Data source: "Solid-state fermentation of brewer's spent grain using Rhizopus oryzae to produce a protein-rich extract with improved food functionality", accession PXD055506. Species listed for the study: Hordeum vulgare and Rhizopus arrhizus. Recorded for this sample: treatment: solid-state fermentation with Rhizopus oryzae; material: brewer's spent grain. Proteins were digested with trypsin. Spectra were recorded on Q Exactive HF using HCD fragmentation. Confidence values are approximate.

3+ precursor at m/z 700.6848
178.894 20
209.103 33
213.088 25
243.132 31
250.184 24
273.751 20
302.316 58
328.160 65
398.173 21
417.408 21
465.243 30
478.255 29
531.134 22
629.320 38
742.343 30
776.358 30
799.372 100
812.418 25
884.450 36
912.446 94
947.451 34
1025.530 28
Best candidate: VIHDNYGILEGLM(+15.99)TTVHAT - 0.90
Mods: oxidation on M13; Molecular formula: C92H146N24O30S; Theoretical neutral mass: 2099.0357 Da; Mass error: -1.5 ppm; Share of listed intensity explained: 63%; Backbone bonds with an ion: 8 of 18; Neutral mass: 2099.033 Da; Residues the ladder does not order: V1-D4, N5-Y6, E10-L12, T14-V16, H17-T19
Ions assigned: 209.103: HA internal, 243.132: LE internal, 328.160: y3, 465.243: b4, 629.320: y6, 742.343: b6, 776.358: y7, 799.372: b7, 884.450: a8, 912.446: b8, 1025.530: b9